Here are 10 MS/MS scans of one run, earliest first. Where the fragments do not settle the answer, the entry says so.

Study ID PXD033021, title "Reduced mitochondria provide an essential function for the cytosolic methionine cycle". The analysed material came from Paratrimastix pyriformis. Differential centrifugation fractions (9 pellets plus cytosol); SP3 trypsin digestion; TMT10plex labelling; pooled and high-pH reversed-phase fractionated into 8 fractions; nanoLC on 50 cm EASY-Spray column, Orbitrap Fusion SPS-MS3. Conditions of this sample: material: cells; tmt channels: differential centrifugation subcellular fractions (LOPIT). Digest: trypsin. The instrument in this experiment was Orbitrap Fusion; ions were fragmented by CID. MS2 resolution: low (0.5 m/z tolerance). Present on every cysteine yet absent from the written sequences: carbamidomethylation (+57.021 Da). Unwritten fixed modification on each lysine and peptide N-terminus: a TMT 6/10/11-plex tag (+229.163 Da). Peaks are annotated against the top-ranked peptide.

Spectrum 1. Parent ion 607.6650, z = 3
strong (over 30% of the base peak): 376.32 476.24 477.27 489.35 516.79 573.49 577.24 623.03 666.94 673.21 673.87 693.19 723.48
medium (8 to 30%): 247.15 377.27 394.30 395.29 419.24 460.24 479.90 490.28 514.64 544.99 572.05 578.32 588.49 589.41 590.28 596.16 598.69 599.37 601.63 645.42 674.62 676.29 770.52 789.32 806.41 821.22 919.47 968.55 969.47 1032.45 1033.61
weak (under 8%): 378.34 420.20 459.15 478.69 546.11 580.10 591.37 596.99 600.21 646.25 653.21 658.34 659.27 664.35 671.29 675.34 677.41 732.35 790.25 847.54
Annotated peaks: y4+ 476.24, b10++ 673.21, y11++ or b9++ 623.03, b8++ 573.49, b7++ 516.79, y5+ or b3+ 577.24, y4+ iso1 477.27, y6+ 676.29, y3+ 419.24, y7+ or b5-NH3+ 789.32, b6+ 919.47, precursor-H2O+++ 601.63, b7+ 1032.45, b7+ iso1 1033.61, b5+ 806.41, y6+ iso1 677.41, y13++ 732.35, y6-NH3+ 659.27, y6-H2O+ 658.34, y4-NH3+ 459.15, y3+ iso1 420.20
Peptide candidates:
#1 EMSN[+0.9840]NLLLVTGPFR: 0.40
#2 EMSNN[+0.9840]LLLVTGPFR: 0.30
The peaks do not settle the modification site.

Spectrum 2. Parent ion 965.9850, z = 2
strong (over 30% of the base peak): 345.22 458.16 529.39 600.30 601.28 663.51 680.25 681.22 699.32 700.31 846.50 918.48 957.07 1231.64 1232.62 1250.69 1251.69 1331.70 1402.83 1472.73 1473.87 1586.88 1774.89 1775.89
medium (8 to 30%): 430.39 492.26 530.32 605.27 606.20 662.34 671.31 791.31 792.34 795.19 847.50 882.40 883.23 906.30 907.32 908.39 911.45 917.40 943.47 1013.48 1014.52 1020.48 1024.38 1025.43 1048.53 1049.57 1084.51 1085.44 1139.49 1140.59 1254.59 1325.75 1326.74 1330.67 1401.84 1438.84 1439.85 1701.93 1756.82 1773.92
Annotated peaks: b10-H2O+ 1232.62, b4+ 600.30, b5+ 699.32, y5+ 680.25, y10+ 1231.64, b10+ 1250.69, b3+ 529.39, b1+ 345.22, b4+ iso1 601.28, b2+ 458.16, b5+ iso1 700.31, y5+ iso1 681.22, y13+ 1472.73, b6+ 846.50, b7+ 917.40, y11+ 1330.67, y9+ 1084.51, y5-H2O+ 662.34, y8+ 1013.48, y12+ 1401.84, y8+ iso1 1014.52, a2+ 430.39, y7+ 882.40, y6+ 795.19, b3+ iso1 530.32, a5+ 671.31, b8+ 1048.53
Peptide candidates:
#1 DIAAVFAMSDQTFER at M+1: 0.99

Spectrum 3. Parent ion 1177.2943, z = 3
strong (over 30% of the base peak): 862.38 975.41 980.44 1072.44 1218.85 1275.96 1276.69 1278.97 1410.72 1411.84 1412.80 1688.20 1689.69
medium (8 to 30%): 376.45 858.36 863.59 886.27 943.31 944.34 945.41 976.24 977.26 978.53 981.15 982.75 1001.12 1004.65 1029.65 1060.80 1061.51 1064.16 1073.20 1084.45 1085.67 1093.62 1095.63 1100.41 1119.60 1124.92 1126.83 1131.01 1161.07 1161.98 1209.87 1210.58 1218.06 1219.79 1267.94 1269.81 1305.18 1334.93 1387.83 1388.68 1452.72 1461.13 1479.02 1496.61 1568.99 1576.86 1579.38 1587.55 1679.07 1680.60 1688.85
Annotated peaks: b8+ 1072.44, b6+ 862.38, b7+ 975.41, b19++ 1275.96, y7+ 980.44, b7+ iso1 976.24, y20++ 1334.93, y8+ 1095.63, b17++ 1161.07, b18++ 1218.06, b23++ 1461.13, y9+ 1210.58
Peptide candidates:
#1 QCGASQ[+0.9840]IPSIDSVELFKDDGTVISFK: 0.75
#2 Q[+0.9840]CGASQIPSIDSVELFKDDGTVISFK: 0.10
The peaks do not settle the modification site.

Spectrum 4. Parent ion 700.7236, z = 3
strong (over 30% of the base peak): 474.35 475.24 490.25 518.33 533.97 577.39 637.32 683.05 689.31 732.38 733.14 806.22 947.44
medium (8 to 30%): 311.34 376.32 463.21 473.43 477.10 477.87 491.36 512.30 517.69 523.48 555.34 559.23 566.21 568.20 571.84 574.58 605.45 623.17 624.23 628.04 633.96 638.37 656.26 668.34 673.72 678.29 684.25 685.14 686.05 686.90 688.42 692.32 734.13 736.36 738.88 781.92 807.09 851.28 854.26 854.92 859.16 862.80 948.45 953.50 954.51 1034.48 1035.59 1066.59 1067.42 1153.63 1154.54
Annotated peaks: y6++ 474.35, b7++ 533.97, b11++ 732.38, y3+ 637.32, b8++ 577.39, b12++ 806.22, b10++ 683.05, y2+ 490.25, y6+ 947.44, y1+ 376.32, b8+ 1153.63, y3+ iso1 638.37, y7++ 517.69, b2+ 477.10, b6+ 953.50, b7+ 1066.59, y8++ 574.58, b13++ 862.80, y7+ 1034.48, y10++ 688.42, y11++ 738.88, y4+ 736.36, y2+ iso1 491.36
Peptide candidates:
#1 W[+3.9949]GFTEVLSPNVFNK: 0.85
Precursor error: +1.5 ppm

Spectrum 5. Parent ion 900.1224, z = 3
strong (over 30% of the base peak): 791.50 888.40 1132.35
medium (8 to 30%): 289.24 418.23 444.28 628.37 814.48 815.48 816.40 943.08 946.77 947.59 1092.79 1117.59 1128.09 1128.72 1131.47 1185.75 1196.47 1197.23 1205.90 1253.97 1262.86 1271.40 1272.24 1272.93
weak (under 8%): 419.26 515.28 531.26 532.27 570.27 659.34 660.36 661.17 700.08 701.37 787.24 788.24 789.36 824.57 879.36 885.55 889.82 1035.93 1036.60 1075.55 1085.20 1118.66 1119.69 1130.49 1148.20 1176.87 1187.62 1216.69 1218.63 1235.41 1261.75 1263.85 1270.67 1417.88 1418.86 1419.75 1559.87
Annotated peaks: -
Peptide candidates: no confident match

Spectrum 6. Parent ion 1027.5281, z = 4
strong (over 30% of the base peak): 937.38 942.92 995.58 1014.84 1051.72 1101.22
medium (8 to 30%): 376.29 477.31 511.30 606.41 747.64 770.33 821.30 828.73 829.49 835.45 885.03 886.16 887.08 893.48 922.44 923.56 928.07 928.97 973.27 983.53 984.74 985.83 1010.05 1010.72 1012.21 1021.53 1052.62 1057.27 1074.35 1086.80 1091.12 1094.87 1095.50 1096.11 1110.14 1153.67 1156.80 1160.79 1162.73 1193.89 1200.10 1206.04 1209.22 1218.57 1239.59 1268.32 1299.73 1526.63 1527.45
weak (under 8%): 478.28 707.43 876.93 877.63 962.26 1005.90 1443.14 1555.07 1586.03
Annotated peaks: y2+ 477.31, b8+ 983.53, y6+ 922.44, y5+ 821.30, y6+ iso1 923.56, y19++ 1094.87, y3+ 606.41, y21++ 1218.57, y1+ 376.29, y7++ 511.30, y7+ 1021.53, y2+ iso1 478.28, y4+ 707.43
Peptide candidates:
#1 AAAPENSLPLYTVLTM[+15.9949]SGTASEYNNGSVVTNTETK at M+2: 0.70
#2 AAAPENSLPLYTVLTM[+15.9949]SGTASEYNN[+0.9840]GSVVTNTETK at M+1: 0.15
Deamidation and a 13C precursor both add about 1 Da.

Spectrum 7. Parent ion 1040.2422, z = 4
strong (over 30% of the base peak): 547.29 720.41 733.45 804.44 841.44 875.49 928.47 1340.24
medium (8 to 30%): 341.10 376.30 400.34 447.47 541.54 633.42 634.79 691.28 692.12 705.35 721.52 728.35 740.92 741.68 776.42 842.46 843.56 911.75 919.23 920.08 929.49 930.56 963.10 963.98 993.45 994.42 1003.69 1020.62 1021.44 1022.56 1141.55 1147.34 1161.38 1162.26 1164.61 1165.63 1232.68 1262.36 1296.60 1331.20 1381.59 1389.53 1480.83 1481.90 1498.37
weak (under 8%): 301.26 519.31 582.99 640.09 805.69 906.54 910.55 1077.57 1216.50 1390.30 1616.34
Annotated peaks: b7+ 928.47, b6+ 841.44, y4+ 720.41, y2+ 447.47, b12++ 740.92, y3+ 633.42, b7+ iso1 929.49, b6+ iso1 842.46, y17++ 1020.62, y1+ 376.30, b12+ 1480.83, y16++ 963.10, b5+ 728.35, b16++ 1003.69, b19++ 1161.38, y4+ iso1 721.52, b12+ iso1 1481.90, y8+ 1164.61, y6+ 993.45, y23++ 1389.53, y8+ iso1 1165.63, y5+ 906.54, y8++ 582.99, b7-H2O+ 910.55, y20++ 1216.50
Peptide candidates:
#1 CPAGLLSPQDLVSCDYLDSGCN[+0.9840]GGNLGNSWSWAK: 0.60
#2 CPAGLLSPQDLVSCDYLDSGCNGGN[+0.9840]LGNSWSWAK: 0.15
#3 CPAGLLSPQDLVSCDYLDSGCNGGNLGN[+0.9840]SWSWAK: 0.15
The peaks do not settle the modification site.

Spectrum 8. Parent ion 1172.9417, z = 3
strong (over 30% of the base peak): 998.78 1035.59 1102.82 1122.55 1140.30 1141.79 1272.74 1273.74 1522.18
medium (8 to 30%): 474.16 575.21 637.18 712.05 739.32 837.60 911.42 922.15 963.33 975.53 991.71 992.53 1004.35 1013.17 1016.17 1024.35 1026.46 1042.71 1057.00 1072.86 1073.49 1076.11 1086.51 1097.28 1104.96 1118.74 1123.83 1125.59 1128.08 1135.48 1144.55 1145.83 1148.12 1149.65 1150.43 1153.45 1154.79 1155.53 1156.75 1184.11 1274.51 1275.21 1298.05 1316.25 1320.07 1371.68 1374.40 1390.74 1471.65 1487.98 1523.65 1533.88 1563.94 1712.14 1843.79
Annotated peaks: y12+ 1272.74, b20++ 1122.55, b18-H2O++ 998.78, b28++ 1522.18, y12+ iso1 1273.74, y12++ 637.18, y4+ 474.16, b9+ 1154.79, y13+ 1371.68, y9+ 991.71, b27++ 1471.65, b24++ 1320.07, b19++ 1073.49, y22++ 1153.45, b17-H2O++ 963.33, b8+ 1026.46, y9+ iso1 992.53, y5+ 575.21
Peptide candidates:
#1 GAQILNAEQGGGQCVETAMVPAILFGVTPAMR at M+1: 0.85

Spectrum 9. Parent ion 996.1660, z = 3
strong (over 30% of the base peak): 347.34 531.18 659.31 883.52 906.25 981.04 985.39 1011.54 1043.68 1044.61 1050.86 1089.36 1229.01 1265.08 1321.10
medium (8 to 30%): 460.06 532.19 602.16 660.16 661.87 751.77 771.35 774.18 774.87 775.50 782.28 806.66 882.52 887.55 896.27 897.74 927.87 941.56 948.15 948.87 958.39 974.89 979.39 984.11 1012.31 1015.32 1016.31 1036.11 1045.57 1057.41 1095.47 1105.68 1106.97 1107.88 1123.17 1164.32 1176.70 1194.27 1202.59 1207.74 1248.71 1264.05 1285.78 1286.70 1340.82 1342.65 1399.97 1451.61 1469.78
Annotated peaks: b15++ 906.25, y7+ 659.31, y5+ 531.18, b18++ 1050.86, b24++ 1321.10, b22++ 1229.01, b7+ 1043.68, y3+ 347.34, b17++ 1015.32, y4+ 460.06, y8+ 774.18, y12+ 1176.70, y9+ 887.55, b19++ 1106.97, b13++ 806.66, b10+ 1340.82, b16++ or y10-NH3+ 941.56, b23++ 1264.05, y7+ iso1 660.16, y11+ 1105.68, y10+ 958.39, y5+ iso1 532.19, y6+ 602.16, y24++ 1248.71, b11+ 1469.78
Peptide candidates:
#1 GFGYIEFPTVEAAQAAM[+15.9949]ALN[+0.9840]GAAIDGR: 0.98
Precursor error: +0.6 ppm

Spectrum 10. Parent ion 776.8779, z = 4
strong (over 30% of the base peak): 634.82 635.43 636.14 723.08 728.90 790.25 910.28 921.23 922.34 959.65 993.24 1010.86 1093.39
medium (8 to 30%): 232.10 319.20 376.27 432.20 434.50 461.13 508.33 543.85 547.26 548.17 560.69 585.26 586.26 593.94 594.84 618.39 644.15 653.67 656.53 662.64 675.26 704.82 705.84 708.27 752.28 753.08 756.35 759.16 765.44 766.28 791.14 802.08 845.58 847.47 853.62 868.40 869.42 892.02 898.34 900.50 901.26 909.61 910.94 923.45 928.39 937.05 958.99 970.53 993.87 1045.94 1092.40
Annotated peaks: y8+ 790.25, y18++ 910.28, y9+ 921.23, b17++ 993.24, y19++ 959.65, y6+ 618.39, y8+ iso1 791.14, y3+ 319.20, b6+ 868.40, y5+ 547.26, y2+ 232.10, y4+ 432.20, y17++ 845.58, y21++ 1045.94, y7+ 675.26, y15++ 752.28
Peptide candidates:
#1 GFAYAEFATVEDAQAALQAMN[+0.9840]GADISGR: 0.98
Precursor error: +2.1 ppm